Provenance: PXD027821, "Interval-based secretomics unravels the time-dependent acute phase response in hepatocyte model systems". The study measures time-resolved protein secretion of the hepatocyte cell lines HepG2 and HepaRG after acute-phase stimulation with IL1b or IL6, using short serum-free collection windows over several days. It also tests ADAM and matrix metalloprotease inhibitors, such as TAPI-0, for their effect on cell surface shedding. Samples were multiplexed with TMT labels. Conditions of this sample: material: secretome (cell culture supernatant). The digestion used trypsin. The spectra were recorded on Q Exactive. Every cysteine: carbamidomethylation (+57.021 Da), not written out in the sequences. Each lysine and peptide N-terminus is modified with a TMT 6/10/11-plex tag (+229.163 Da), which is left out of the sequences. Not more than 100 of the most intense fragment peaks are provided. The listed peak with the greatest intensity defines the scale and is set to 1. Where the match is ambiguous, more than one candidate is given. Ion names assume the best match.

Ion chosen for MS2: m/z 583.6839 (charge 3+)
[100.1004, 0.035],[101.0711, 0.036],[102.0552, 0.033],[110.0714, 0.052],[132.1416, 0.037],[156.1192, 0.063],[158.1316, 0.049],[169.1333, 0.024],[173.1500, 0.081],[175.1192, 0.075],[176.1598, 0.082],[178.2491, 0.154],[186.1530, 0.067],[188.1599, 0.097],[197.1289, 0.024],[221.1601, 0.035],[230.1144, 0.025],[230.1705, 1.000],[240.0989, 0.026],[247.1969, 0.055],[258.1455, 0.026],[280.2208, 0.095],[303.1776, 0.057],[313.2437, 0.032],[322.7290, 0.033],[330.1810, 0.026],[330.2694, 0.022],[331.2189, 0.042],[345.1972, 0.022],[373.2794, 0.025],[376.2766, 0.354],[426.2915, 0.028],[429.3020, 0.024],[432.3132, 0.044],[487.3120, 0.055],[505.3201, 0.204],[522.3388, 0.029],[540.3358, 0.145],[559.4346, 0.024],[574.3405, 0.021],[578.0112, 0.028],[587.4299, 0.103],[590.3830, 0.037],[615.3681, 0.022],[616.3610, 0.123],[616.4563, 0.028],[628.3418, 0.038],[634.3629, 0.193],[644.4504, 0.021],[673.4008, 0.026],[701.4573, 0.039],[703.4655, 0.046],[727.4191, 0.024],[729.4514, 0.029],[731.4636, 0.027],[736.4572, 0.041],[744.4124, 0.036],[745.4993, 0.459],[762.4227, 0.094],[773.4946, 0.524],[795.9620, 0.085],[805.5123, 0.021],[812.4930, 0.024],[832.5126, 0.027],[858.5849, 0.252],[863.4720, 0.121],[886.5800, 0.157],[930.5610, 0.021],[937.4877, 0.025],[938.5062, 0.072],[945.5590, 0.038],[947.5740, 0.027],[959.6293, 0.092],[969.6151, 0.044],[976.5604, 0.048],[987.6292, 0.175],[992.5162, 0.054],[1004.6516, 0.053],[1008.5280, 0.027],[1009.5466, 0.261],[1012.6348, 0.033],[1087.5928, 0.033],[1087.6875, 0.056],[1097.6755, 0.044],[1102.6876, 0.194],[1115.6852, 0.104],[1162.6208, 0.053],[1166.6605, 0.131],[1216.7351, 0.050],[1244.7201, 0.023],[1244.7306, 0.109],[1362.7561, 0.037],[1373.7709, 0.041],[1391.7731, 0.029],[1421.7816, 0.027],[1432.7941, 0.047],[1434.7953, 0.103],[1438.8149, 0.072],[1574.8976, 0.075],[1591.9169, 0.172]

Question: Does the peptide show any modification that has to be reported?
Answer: Negative.

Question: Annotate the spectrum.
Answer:
- 376.28: y1
- 505.32: y2
- 634.36: y3
- 762.42: y4
- 863.47: y5
- 976.56: y6
- 1162.62: y8
- 587.43: b1
- 644.45: b2
- 322.73: b2++
- 773.49: b3
- 886.58: b4
- 987.63: b5
- 1115.69: b6
- 1244.72: b7
- 1373.77: b8
- 487.31: y2-H2O
- 744.41: y4-H2O
- 1087.59: y7-H2O
- 969.62: b5-H2O
- 1097.68: b6-H2O
- 559.43: a1
- 616.46: a2
- 745.50: a3
- 858.58: a4
- 959.63: a5
- 1087.69: a6
- 1216.74: a7
- 578.01: precursor-NH3+++
- 101.07: imm(Q)
- 102.06: imm(E)
- 230.17: tag ion

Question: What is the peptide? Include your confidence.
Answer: {"KGELTQEEK": "99%"}

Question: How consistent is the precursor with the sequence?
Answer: The calculated value is m/z 583.6836, and the resulting error is +0.6 ppm.